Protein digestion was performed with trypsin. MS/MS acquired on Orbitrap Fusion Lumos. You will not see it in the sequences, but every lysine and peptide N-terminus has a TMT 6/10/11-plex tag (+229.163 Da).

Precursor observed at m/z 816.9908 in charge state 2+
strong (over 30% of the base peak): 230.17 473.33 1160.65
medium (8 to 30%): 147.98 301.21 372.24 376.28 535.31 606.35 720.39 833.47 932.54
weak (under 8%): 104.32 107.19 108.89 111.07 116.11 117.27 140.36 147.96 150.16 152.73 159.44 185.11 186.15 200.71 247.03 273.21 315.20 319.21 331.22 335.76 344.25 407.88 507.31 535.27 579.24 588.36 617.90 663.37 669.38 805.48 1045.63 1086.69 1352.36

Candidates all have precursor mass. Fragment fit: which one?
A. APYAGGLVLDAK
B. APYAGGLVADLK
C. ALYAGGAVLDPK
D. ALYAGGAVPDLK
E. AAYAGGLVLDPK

Candidate E. Series b and y, matched ions: 2 for A, 2 for B, 8 for C, 4 for D and 13 for E.

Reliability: secure
Annotation: {"y1": 376.28, "y2": 473.33, "y3": 588.36, "b1": 301.21, "b2": 372.24, "b3": 535.31, "b4": 606.35, "b5": 663.37, "b6": 720.39, "b7": 833.47, "b8": 932.54, "b9": 1045.63, "b10": 1160.65, "a1": 273.21, "a2": 344.25, "a3": 507.31, "a7": 805.48, "whole tag": 230.17}